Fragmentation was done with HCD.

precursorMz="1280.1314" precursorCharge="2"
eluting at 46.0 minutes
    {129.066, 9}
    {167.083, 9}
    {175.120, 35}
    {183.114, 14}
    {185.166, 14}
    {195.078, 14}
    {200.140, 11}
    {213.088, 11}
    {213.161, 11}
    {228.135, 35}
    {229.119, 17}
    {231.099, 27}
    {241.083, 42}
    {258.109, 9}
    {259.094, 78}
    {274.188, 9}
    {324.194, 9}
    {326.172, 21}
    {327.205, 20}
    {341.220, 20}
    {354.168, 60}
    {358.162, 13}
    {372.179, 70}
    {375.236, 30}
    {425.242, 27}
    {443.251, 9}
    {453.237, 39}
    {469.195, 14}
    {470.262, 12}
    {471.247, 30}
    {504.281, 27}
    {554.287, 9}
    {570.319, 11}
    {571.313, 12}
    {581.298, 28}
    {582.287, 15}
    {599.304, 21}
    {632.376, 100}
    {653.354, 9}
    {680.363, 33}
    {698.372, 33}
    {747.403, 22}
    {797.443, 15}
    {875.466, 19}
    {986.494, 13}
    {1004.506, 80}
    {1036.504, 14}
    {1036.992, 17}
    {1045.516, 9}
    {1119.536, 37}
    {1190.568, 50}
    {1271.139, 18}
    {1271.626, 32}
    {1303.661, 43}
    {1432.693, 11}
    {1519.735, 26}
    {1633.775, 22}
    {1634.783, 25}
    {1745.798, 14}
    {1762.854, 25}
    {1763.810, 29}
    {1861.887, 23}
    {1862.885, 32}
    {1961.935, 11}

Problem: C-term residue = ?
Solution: Arginine [R].

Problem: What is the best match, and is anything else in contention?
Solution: EELVQVVENSELADEQDKETVR
Confidence in the match: confident, 99%
Lower-ranked matches: nothing close

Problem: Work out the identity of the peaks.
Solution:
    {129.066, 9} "unknown"
    {167.083, 9} "unknown"
    {175.120, 35} "y1"
    {183.114, 14} "unknown"
    {185.166, 14} "int LV-CO"
    {195.078, 14} "unknown"
    {200.140, 11} "int VQ-CO"
    {213.088, 11} "unknown"
    {213.161, 11} "int LV"
    {228.135, 35} "int VQ"
    {229.119, 17} "int VE"
    {231.099, 27} "a2"
    {241.083, 42} "b2-H2O"
    {258.109, 9} "int EQ"
    {259.094, 78} "b2"
    {274.188, 9} "y2"
    {324.194, 9} "unknown"
    {326.172, 21} "unknown"
    {327.205, 20} "int VQV"
    {341.220, 20} "int LVQ"
    {354.168, 60} "b3-H2O"
    {358.162, 13} "unknown"
    {372.179, 70} "b3"
    {375.236, 30} "y3"
    {425.242, 27} "unknown"
    {443.251, 9} "a4"
    {453.237, 39} "b4-H2O"
    {469.195, 14} "unknown"
    {470.262, 12} "int ELVQ"
    {471.247, 30} "b4"
    {504.281, 27} "y4"
    {554.287, 9} "unknown"
    {570.319, 11} "unknown"
    {571.313, 12} "a5"
    {581.298, 28} "b5-H2O"
    {582.287, 15} "b5-NH3"
    {599.304, 21} "b5"
    {632.376, 100} "y5"
    {653.354, 9} "unknown"
    {680.363, 33} "b6-H2O"
    {698.372, 33} "b6"
    {747.403, 22} "y6"
    {797.443, 15} "b7"
    {875.466, 19} "y7"
    {986.494, 13} "y8-H2O"
    {1004.506, 80} "y8"
    {1036.504, 14} "y18-NH3 2+"
    {1036.992, 17} "unknown"
    {1045.516, 9} "unknown"
    {1119.536, 37} "y9"
    {1190.568, 50} "y10"
    {1271.139, 18} "parent-H2O 2+"
    {1271.626, 32} "parent-NH3 2+"
    {1303.661, 43} "y11"
    {1432.693, 11} "y12"
    {1519.735, 26} "y13"
    {1633.775, 22} "y14"
    {1634.783, 25} "y14 M+1"
    {1745.798, 14} "y15-NH3"
    {1762.854, 25} "unknown"
    {1763.810, 29} "unknown"
    {1861.887, 23} "y16"
    {1862.885, 32} "y16 M+1"
    {1961.935, 11} "unknown"

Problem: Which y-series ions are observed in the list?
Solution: y1, y2, y3, y4, y5, y6, y7, y8, y9, y10, y11, y12, y13, y14 and y16.

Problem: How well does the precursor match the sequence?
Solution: We calculate m/z 1280.1247, so the error is +5.3 ppm.

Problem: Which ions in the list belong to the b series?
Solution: b2, b3, b4, b5, b6 and b7.

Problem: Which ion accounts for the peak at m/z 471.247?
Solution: m/z 471.247 is due to b4, that is, the first 4 residues (EELV), charge 1+.